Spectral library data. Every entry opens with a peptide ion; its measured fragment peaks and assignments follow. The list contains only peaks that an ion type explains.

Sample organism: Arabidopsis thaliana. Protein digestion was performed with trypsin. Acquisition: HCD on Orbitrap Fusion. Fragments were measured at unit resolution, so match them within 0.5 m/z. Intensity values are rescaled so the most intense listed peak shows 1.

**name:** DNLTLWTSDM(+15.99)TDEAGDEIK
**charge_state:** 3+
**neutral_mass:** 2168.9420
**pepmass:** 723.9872
mass | intensity | annotation
--- | --- | ---
212.13 | 0.151 | b2-H2O+
230.10 | 1.000 | b2+
260.25 | 0.277 | y2+
343.23 | 0.262 | b3+
371.29 | 0.160 | y3-H2O+
381.24 | 0.149 | y7++
426.30 | 0.604 | b4-H2O+
444.22 | 0.177 | b4+
539.40 | 0.256 | b5-H2O+
561.37 | 0.463 | y5+
562.46 | 0.198 | y5+ 13C
632.41 | 0.503 | y6+
633.30 | 0.188 | y6+ 13C
696.51 | 0.154 | b12-H2O++
761.55 | 0.318 | y7+
807.65 | 0.199 | y14++
876.47 | 0.427 | y8+
877.47 | 0.195 | y8+ 13C
977.55 | 0.544 | y9+
1326.60 | 0.159 | y12+
Reliability: very high